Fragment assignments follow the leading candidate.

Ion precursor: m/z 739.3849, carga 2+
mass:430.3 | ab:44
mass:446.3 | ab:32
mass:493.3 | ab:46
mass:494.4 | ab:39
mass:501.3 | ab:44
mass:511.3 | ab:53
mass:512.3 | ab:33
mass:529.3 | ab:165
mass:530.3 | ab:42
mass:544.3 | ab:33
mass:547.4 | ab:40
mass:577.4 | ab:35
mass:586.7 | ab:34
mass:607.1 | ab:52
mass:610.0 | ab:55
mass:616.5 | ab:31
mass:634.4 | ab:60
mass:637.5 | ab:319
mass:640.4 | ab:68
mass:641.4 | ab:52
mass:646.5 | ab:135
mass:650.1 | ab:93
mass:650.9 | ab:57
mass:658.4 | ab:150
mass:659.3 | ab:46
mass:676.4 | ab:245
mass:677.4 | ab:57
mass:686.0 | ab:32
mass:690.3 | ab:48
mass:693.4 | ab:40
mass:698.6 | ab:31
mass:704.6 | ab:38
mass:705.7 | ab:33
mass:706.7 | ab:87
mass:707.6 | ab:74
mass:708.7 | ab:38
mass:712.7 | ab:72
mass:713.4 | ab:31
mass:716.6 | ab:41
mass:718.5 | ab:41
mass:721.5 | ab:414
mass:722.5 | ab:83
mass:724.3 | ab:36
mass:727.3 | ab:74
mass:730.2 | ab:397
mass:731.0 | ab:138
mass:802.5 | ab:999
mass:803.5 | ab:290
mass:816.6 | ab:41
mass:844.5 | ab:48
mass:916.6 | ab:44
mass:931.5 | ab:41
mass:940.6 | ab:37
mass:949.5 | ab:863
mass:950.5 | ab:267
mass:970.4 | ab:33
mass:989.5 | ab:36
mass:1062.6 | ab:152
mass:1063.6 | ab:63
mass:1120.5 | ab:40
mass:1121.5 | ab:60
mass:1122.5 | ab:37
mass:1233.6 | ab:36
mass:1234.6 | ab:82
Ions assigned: y5 446.3, y6 +T 547.4, y7 +S 634.4, y9 +PA 802.5, y10 +F 949.5, y11 +I 1062.6, y13 2+ +TQ 646.5, b5 529.3, b6 +F 676.4, b8 +PA 844.5, y13-H2O 2+ 637.5, b5-H2O 511.3, b6-H2O 658.4, a5 501.3, precursor-H2O 2+ 730.2, b6 isotope 677.4, y9 isotope 803.5, y10 isotope 950.5, y11 isotope 1063.6
Peptide candidates: {"VSTQIFPASTGGGQK": 0.99}
Calculated monoisotopic mass: 1476.7573 Da
Mass error: -1.4 ppm
Intensity explained: 63%
Bond coverage: 7 of 14
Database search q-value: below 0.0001
Precursor neutral mass: 1476.755 Da
Order not shown by the fragments: V1-S2, T3-Q4, P7-A8, G11-K15

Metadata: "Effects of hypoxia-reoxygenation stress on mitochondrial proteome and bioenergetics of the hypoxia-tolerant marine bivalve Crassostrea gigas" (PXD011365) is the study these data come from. Species sampled: Magallana gigas. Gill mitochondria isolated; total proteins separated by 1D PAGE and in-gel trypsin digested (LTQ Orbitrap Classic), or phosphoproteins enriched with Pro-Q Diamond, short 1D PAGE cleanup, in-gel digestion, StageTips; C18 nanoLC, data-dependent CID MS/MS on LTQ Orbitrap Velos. Sample details: material: gill mitochondria; extract: phosphoprotein-enriched mitochondrial proteins. Protease: trypsin. Fragment tolerance: 0.5 m/z.